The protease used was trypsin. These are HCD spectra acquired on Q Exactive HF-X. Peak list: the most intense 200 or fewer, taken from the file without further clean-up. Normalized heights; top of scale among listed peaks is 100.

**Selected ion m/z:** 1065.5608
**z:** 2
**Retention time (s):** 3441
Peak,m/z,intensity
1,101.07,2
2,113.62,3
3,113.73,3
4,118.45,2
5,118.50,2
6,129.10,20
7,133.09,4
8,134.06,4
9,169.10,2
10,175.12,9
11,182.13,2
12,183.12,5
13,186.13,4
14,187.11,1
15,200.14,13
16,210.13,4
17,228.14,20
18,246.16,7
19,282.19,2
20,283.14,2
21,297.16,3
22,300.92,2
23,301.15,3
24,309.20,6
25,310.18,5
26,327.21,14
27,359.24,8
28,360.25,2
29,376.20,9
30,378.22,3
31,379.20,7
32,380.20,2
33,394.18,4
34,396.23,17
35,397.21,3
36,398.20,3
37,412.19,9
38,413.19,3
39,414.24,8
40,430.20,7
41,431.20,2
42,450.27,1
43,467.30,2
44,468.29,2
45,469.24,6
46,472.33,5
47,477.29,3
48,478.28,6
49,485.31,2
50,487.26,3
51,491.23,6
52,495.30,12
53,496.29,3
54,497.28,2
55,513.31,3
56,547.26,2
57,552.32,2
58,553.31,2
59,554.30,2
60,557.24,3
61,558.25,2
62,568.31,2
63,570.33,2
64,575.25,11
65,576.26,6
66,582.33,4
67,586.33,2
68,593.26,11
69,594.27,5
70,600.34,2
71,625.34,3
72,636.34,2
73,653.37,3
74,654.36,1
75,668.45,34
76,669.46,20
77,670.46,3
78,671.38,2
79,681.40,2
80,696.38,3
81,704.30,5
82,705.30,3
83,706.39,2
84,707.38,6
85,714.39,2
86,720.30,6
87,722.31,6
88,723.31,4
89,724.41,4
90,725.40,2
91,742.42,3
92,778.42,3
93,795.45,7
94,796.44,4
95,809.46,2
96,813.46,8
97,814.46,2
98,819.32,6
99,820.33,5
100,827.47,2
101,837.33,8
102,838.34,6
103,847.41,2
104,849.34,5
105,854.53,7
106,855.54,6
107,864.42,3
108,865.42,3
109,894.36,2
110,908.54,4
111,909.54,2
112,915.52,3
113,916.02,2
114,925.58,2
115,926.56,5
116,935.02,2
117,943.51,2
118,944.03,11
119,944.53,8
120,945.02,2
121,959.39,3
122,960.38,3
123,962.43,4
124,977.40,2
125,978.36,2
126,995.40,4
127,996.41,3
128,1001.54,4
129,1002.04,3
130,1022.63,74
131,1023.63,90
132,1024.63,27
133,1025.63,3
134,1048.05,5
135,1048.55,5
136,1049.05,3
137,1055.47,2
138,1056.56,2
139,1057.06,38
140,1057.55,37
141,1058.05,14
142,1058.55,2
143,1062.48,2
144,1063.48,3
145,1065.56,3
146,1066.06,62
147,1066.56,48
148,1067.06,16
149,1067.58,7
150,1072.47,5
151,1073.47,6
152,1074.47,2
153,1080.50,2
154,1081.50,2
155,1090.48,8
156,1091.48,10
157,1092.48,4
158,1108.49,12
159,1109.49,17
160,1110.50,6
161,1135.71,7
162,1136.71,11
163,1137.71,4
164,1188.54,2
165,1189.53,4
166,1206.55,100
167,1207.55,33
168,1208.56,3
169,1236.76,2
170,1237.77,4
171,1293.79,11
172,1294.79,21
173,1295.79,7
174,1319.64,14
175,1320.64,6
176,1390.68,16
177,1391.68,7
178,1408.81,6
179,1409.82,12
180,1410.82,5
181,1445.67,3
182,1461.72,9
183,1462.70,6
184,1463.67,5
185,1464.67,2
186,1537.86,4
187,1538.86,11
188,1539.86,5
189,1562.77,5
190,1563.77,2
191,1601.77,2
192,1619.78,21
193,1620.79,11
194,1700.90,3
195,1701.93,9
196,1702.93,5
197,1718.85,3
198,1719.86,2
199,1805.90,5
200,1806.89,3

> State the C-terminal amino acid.
R (arginine).

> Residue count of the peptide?
19 residues.

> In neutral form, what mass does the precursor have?
2129.107 Da, i.e. (m/z − 1.00728) × 2.

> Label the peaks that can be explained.
175.12 y1 | 246.16 y2 | 359.24 y3 | 472.33 y4 | 668.45 y6 | 854.53 y7 | 1022.63 y9 | 1135.71 y10 | 1236.76 y11 | 1293.79 y12 | 1408.81 y13 | 1537.86 y14 | 430.20 b4 | 593.26 b5 | 722.31 b6 | 837.33 b7 | 894.36 b8 | 995.40 b9 | 1108.49 b10 | 935.02 y17-NH3++ | 412.19 b4-H2O | 575.25 b5-H2O | 704.30 b6-H2O | 819.32 b7-H2O | 977.40 b9-H2O | 1090.48 b10-H2O | 1080.50 a10 | 1056.56 p-H2O++ | 1065.56 p++ | 282.19 internal-IPA | 301.15 internal-N[Deamidated]GK | 360.25 y3 M+1 | 413.19 b4-H2O M+1 | 431.20 b4 M+1 | 576.26 b5-H2O M+1 | 594.27 b5 M+1 | 669.46 y6 M+1 | 670.46 y6 M+2 | 705.30 b6-H2O M+1 | 723.31 b6 M+1 | 820.33 b7-H2O M+1 | 838.34 b7 M+1 | 855.54 y7 M+1 | 996.41 b9 M+1 | 1023.63 y9 M+1 | 1024.63 y9 M+2 | 1025.63 y9 M+3 | 1091.48 b10-H2O M+1 | 1092.48 b10-H2O M+2 | 1109.49 b10 M+1 | 1110.50 b10 M+2

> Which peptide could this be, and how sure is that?
EN[Deamidated]GKYEDGTIPAWPVIIAR (90%)

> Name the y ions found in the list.
y1, y2, y3, y4, y6, y7, y9, y10, y11, y12, y13 and y14.